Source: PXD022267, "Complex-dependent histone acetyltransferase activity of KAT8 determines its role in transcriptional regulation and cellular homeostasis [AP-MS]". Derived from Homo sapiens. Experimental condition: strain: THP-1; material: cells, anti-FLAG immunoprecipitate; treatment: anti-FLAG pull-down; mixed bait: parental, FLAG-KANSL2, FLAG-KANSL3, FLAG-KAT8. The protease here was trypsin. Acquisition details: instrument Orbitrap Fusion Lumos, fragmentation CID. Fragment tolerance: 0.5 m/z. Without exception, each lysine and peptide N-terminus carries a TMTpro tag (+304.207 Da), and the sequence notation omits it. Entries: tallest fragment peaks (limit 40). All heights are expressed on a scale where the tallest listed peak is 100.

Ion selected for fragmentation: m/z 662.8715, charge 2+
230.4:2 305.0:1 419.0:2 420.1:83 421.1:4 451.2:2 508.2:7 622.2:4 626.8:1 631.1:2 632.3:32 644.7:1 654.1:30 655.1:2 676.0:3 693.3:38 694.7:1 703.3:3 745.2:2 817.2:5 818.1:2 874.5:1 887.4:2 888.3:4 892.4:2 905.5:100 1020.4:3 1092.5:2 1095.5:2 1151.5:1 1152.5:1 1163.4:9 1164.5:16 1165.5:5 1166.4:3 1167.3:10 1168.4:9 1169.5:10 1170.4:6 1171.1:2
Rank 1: DPDANGK (confident, 98%)
Elemental formula: C44[13C]14H95N11[15N]4O19
Theoretical neutral mass: 1323.7280 Da
Precursor mass error: +0.4 ppm
Intensity explained: 76%
Bonds covered: 4 of 6
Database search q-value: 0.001
Protein match: NADH dehydrogenase [ubiquinone] 1 alpha subcomplex subunit 9, mitochondrial (NDUFA9, Q16795)
Organism: Homo sapiens
Neutral mass: 1323.728 Da
Annotation:
508.2	y2+
622.2	y3+
693.3	y4+
905.5	y6+
420.1	b1+
632.3	b3+
703.3	b4+
817.2	b5+
887.4	y6-H2O+
888.3	y6-NH3+
654.1	precursor-H2O++
421.1	b1+ isotope
818.1	b5+ isotope